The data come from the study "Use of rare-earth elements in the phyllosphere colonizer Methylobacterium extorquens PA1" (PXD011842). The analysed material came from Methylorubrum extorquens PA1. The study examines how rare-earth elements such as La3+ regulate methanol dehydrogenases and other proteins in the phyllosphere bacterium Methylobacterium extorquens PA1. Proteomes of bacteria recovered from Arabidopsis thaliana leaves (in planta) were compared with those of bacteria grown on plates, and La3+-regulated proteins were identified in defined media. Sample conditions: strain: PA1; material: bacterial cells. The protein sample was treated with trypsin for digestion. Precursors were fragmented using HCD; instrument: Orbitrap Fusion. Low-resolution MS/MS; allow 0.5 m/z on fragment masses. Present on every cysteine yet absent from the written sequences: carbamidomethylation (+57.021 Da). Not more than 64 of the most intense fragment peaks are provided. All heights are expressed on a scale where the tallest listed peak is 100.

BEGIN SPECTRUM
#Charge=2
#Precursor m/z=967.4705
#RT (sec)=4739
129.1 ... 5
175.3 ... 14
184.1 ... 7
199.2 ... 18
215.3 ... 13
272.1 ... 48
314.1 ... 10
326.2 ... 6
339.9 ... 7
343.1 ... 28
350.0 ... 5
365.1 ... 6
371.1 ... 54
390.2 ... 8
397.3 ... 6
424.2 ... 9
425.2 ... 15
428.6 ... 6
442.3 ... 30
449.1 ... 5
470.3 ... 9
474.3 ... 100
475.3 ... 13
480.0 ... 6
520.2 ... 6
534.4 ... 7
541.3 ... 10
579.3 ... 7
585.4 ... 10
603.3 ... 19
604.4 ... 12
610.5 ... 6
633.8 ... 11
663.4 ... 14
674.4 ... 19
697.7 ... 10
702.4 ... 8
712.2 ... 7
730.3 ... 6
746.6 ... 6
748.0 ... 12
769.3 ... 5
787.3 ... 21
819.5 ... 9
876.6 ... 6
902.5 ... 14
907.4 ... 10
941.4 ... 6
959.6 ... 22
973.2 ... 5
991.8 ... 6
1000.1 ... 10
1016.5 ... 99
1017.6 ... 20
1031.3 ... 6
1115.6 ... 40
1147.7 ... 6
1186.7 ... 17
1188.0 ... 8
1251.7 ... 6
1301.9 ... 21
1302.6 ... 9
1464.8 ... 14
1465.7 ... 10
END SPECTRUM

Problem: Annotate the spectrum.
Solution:
175.3,y1
474.3,y4
603.3,y5
674.4,y6
787.3,y7
902.5,y8
959.6,y9
1016.5,y10
1115.6,y11
1186.7,y12
1301.9,y13
1464.8,y14
272.1,b3
371.1,b4
470.3,b5
819.5,b8
1147.7,b12
769.3,y7-18
941.4,y9-18
730.3,b7-18
129.1,a2
343.1,a4
442.3,a5
475.3,y4 isotope
1017.6,y10 isotope
1465.7,y14 isotope

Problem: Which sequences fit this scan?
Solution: GVDVVYDAVGGDLAEPAMR (prob. 99%)

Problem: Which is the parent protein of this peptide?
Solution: Zn-binding quinone oxidoreductase (TK0001_5229, A0A2N9AWV2), residues 208 to 226; number of other genes with the same peptide: 2.

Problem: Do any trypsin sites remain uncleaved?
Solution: No site was missed.

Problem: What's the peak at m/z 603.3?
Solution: m/z 603.3 is due to y5, that is, the last 5 residues (EPAMR), charge 1+.